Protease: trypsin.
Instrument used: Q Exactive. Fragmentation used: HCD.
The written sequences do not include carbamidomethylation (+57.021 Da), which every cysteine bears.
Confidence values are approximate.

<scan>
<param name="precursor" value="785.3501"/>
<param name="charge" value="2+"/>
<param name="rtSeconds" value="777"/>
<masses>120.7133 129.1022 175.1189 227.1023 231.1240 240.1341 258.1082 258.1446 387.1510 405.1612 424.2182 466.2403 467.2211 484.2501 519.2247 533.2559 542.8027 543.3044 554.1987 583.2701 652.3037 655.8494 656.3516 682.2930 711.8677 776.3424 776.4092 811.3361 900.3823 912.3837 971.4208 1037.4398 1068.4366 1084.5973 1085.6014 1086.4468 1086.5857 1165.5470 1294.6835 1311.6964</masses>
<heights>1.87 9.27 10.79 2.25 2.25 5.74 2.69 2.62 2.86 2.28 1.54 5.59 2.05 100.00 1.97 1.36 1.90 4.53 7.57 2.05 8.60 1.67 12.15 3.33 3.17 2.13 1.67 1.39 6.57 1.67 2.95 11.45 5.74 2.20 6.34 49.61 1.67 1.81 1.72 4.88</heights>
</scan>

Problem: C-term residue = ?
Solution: Arginine, i.e. R.

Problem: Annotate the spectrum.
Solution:
- y1, 175.1189
- y4, 484.2501
- y7, 900.3823
- y8, 1037.4398
- y8^2+, 519.2247
- y9, 1165.5470
- y9^2+, 583.2701
- b4, 405.1612
- b5, 533.2559
- b8, 971.4208
- b9, 1086.4468
- y4-18, 466.2403
- y4-17, 467.2211
- b3-18, 258.1082
- b4-18, 387.1510
- b6-18, 652.3037
- b9-18, 1068.4366
- p-18^2+, 776.3424
- internal EK-18, 240.1341
- internal EK, 258.1446
- internal HDWD, 554.1987

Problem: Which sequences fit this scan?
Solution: {"SSTEKHDWDPPDR": "99%"}

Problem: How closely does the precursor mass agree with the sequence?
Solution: Calculated m/z: 785.3501; error: +0.1 ppm.

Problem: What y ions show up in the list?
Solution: y1, y4, y7, y8 and y9.